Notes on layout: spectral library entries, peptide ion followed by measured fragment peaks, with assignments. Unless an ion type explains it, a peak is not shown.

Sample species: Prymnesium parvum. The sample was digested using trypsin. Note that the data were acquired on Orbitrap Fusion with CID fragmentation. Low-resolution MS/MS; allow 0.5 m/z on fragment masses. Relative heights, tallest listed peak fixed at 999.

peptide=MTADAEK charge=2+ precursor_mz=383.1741
129.08 | 34 y1-H2O; 147.12 | 30 y1; 205.14 | 361 a2; 215.14 | 21 b2-H2O; 233.07 | 590 b2
347.22 | 74 y3; 374.18 | 685 precursor-H2O++; 419.14 | 34 b4; 533.34 | 999 y5; 616.35 | 24 y6-H2O
634.30 | 787 y6
Confidence in the match: almost certain

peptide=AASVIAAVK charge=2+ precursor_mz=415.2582
129.15 | 26 y1-H2O; 143.08 | 148 b2; 147.14 | 45 y1; 229.17 | 41 y2-NH3; 230.16 | 42 b3
246.25 | 18 y2; 311.22 | 62 b4-H2O; 317.25 | 35 y3; 329.20 | 46 b4; 388.27 | 55 y4
406.37 | 999 precursor-H2O++; 424.20 | 34 b5-H2O; 442.27 | 26 b5; 501.38 | 143 y5; 502.31 | 47 y5 isotope
600.48 | 45 y6; 683.39 | 31 b8; 687.51 | 327 y7
Confidence in the match: almost certain

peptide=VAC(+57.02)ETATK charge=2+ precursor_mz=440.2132
130.15 | 55 y1-NH3; 143.15 | 134 a2; 147.13 | 88 y1; 171.13 | 288 b2; 248.22 | 27 y2
319.30 | 51 y3; 331.14 | 139 b3; 355.13 | 278 y6++; 390.67 | 97 y7++; 420.25 | 43 y4
431.24 | 586 precursor-H2O++; 549.25 | 162 y5; 632.21 | 29 b6; 709.35 | 999 y6; 780.41 | 152 y7
Confidence in the match: almost certain